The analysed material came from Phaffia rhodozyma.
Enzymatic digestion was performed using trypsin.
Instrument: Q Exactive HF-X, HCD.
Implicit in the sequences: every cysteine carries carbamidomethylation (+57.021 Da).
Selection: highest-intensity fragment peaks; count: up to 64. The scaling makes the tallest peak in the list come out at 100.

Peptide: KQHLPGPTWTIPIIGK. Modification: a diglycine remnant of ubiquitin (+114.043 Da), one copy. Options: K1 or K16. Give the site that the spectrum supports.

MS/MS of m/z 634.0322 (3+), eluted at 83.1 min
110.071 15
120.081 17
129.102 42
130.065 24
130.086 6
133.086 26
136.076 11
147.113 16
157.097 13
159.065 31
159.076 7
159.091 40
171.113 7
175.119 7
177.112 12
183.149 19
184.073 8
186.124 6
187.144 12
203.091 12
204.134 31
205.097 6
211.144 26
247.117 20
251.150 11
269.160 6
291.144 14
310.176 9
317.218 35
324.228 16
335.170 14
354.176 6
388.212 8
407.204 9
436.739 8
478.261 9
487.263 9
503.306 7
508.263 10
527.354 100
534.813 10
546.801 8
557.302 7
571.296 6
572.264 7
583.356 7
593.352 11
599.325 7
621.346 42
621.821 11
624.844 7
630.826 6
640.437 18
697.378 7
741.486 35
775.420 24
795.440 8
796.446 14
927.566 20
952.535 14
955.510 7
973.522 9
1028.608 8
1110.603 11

The ions y3 at 317.218, y5 at 527.354 and y7 at 741.486 fit K1 and not K16. The modification sits at K1, so the peptide is K[GG]QHLPGPTWTIPIIGK.

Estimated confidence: 0.99
Assigned peaks: 110.07 is immonium H, 129.10 is y1-18, 130.09 is y1-17, 147.11 is y1, 159.09 is immonium W, 171.11 is int. IG, 183.15 is int. LP-28, 186.12 is y2-18, 204.13 is y2, 211.14 is int. LP, 251.15 is int. HL, 317.22 is y3, 324.23 is int. IPI, 354.18 is b2-17, 388.21 is b6(2+), 436.74 is b7(2+), 478.26 is b8-18(2+), 487.26 is b8(2+), 508.26 is b3, 527.35 is y5, 571.30 is b9-18(2+), 593.35 is a4, 621.35 is b4, 621.82 is b10-18(2+), 630.83 is b10(2+), 640.44 is y6, 741.49 is y7, 775.42 is b6, 927.57 is y8, 955.51 is b8-18, 973.52 is b8, 1028.61 is y9